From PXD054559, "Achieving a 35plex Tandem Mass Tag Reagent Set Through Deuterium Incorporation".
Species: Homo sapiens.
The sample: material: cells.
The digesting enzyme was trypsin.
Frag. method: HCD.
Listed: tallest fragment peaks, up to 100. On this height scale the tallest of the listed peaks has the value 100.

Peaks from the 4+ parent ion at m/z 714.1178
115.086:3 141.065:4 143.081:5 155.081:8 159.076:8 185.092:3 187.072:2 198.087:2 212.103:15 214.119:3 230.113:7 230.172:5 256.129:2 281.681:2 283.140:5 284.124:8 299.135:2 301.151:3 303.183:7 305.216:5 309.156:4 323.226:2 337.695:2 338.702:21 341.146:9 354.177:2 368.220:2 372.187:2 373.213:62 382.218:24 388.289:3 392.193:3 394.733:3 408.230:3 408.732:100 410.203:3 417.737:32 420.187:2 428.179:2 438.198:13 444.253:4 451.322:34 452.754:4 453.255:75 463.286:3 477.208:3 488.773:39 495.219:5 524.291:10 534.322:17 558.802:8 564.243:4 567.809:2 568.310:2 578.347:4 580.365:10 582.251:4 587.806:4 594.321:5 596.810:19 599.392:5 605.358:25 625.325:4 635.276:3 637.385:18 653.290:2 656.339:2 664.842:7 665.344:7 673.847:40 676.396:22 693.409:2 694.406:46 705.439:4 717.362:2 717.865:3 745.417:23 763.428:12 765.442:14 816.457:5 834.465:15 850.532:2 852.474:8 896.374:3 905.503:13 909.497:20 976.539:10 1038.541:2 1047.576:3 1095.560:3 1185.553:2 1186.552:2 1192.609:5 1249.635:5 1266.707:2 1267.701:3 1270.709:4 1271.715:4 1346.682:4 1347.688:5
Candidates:
1. (+304.21)-SAAAASAAAASAASGSPGPGEGSAGGEK(+304.21) (99%)
Modified residues: a TMTpro tag on the N-terminus and a TMTpro tag on K28; Molecular formula: C105[13C]14H195N31[15N]4O45; Calculated monoisotopic mass: 2852.4397 Da; Mass error: +0.8 ppm; Intensity explained: 57%; Cleavages seen: 22 of 27; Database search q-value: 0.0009; Protein match: Transcription intermediary factor 1-beta (TRIM28, Q13263); Protein positions: 4-31; Organism: Homo sapiens; Stretches of unproven order: S1-A2, S11-G15
What each peak is:
m/z 451.322: y1
m/z 580.365: y2
m/z 637.385: y3
m/z 694.406: y4
m/z 765.442: y5
m/z 852.474: y6
m/z 909.497: y7
m/z 1038.541: y8
m/z 1095.560: y9
m/z 1192.609: y10
m/z 596.810: y10^2+
m/z 1249.635: y11
m/z 625.325: y11^2+
m/z 1346.682: y12
m/z 673.847: y12^2+
m/z 717.362: y13^2+
m/z 463.286: b2
m/z 534.322: b3
m/z 605.358: b4
m/z 676.396: b5
m/z 763.428: b6
m/z 834.465: b7
m/z 905.503: b8
m/z 976.539: b9
m/z 1047.576: b10
m/z 281.681: y2-H2O^2+
m/z 338.702: y4-H2O^2+
m/z 417.737: y6-H2O^2+
m/z 587.806: y10-H2O^2+
m/z 664.842: y12-H2O^2+
m/z 745.417: b6-H2O
m/z 816.457: b7-H2O
m/z 115.086: internal AA-CO
m/z 141.065: internal AS-H2O
m/z 143.081: internal AA
m/z 155.081: internal PG
m/z 159.076: internal AS
m/z 185.092: internal SP
m/z 187.072: internal GE
m/z 212.103: internal GPG
m/z 214.119: internal AAA
m/z 230.113: internal AAS
m/z 284.124: internal PGE
m/z 299.135: internal GSPG
m/z 301.151: internal AAAS
m/z 309.156: internal PGPG
m/z 341.146: internal GPGE
m/z 428.179: internal PGEGS
m/z 438.198: internal PGPGE
m/z 495.219: internal PGPGEG
m/z 305.216: tag ion
m/z 665.344: y12-H2O^2+ iso1
m/z 717.865: y13^2+ iso1
m/z 1347.688: y12 iso1